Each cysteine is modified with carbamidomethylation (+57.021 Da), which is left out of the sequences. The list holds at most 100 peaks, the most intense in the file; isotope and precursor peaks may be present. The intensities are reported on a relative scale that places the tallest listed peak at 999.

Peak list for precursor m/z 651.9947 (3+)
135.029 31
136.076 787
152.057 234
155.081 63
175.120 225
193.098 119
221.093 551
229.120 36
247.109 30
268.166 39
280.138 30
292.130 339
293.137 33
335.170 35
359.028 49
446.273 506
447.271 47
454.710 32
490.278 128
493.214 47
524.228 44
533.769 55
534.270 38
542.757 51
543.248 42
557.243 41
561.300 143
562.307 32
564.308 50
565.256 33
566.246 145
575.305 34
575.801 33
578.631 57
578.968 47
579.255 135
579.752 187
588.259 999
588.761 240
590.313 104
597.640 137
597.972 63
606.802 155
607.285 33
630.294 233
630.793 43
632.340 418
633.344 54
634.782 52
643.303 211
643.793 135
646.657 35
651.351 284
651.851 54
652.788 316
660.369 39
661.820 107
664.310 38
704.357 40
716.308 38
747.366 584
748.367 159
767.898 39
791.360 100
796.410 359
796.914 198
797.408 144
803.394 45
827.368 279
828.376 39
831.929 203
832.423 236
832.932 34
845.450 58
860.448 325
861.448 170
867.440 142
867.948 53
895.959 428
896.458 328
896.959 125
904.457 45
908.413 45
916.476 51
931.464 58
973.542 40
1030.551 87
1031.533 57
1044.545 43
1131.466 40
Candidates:
* YGAAGQEKPGLLDADGTIR with a sodium ion in place of a proton (+21.982 Da); the site is not settled: very likely
Protein: Fumarylacetoacetate hydrolase family protein (BruAb1_0239, Q57FD8)
Position in protein: 6-24
Species: Brucella abortus
Precursor neutral mass: 1952.962 Da
Peak labels: 136.076 is immonium Y, 155.081 is PG internal, 175.120 is y1, 193.098 is a2, 221.093 is b2, 229.120 is LD internal, 268.166 is PGL internal, 292.130 is b3, 293.137 is b3 M+1, 446.273 is y4, 561.300 is y5, 562.307 is y5 M+1, 564.308 is y11(2+), 578.631 is y17(3+), 578.968 is y17(3+) M+1, 597.640 is y18(3+), 597.972 is y18(3+) M+1, 632.340 is y6, 633.344 is y6 M+1, 661.820 is b13(2+), 747.366 is y7, 748.367 is y7 M+1, 767.898 is y14(2+), 796.410 is y15(2+), 796.914 is y15(2+) M+1, 827.368 is b8, 828.376 is b8 M+1, 831.929 is y16(2+), 832.423 is y16(2+) M+1, 832.932 is y16(2+) M+2, 860.448 is y8, 861.448 is y8 M+1, 867.440 is y17(2+), 867.948 is y17(2+) M+1, 895.959 is y18(2+), 896.458 is y18(2+) M+1, 896.959 is y18(2+) M+2, 973.542 is y9, 1030.551 is y10

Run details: organism=Brucella abortus. The sample: strain: 104-M; material: cells. The sample was digested using trypsin. The instrument in this experiment was Q Exactive.